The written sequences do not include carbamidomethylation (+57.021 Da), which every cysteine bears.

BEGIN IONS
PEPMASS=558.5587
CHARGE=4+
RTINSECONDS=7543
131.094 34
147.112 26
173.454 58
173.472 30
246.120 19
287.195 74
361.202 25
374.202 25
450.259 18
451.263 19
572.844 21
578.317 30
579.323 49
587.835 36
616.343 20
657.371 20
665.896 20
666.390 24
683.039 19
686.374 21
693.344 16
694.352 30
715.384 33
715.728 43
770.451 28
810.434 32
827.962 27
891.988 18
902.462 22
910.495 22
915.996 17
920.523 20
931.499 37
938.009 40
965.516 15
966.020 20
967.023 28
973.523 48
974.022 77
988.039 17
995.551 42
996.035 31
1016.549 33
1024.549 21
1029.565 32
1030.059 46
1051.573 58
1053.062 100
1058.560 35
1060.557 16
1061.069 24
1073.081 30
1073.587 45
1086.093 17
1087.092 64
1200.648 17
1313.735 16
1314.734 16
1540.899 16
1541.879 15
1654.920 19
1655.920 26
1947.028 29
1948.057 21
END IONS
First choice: AITEANVADRAALLLDQYRK
P(correct): 99%
Other candidates: n/a
Elemental formula: C97H163N29O31 | Calculated monoisotopic mass: 2230.2070 Da | Precursor error: -0.6 ppm | Share of listed intensity explained: 44% | Backbone bonds with an ion: 11 of 19 | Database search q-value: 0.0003 | Neutral mass: 2230.206 Da
Ion assignments:
147.11 y1
131.09 z1
287.20 z2
450.26 z3
578.32 z4
693.34 z5
587.84 z10^2
665.90 z11^2
965.52 z17^2
715.38 z19^3
902.46 c9
1058.56 c10
1200.65 c12
1313.74 c13
657.37 c13^2
770.45 c15^2
1654.92 c16
827.96 c16^2
891.99 c17^2
973.52 c18^2
1051.57 c19^2
579.32 z4+H
694.35 z5+H
920.52 z7+H
966.02 z17^2 iso1
974.02 c18^2 iso1
1314.73 c13 iso1
1655.92 c16 iso1

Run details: In terms of species, the sample is from Mus musculus. The protease here was trypsin. Spectra from LTQ Orbitrap Elite, fragmentation method ETD.